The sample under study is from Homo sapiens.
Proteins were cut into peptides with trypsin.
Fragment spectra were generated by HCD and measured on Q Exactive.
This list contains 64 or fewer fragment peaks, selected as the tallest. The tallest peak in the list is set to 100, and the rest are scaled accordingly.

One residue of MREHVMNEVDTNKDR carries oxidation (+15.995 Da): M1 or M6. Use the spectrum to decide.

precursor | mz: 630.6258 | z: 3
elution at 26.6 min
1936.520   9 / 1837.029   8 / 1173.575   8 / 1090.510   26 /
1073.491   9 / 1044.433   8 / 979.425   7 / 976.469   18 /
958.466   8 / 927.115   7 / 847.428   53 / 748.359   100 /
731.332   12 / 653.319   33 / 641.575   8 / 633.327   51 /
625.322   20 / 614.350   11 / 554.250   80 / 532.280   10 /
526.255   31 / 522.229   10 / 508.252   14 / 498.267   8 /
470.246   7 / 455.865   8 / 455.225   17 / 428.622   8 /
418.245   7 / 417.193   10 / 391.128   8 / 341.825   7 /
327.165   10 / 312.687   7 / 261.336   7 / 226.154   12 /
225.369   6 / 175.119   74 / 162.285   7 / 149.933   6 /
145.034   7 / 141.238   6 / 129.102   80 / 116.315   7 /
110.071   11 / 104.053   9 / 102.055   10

Evidence: b5^2+ at 327.165, b4 at 554.250 and b5 at 653.319. Fits M6. Does not fit M1. Assigned site M6: MREHVM[Oxidation]NEVDTNKDR.

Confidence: confident
Peak identities: {"E immonium": 102.055, "M immonium": 104.053, "H immonium": 110.071, "y1": 175.119, "b5^2+": 327.165, "M[Oxidation]NE internal": 391.128, "b3": 417.193, "y3": 418.245, "b8^2+": 522.229, "a4": 526.255, "y4": 532.280, "b4": 554.250, "a5": 625.322, "y5": 633.327, "b5": 653.319, "y6-NH3": 731.332, "y6": 748.359, "y7": 847.428, "y8-H2O": 958.466, "y8": 976.469, "y9-NH3": 1073.491, "y9": 1090.510}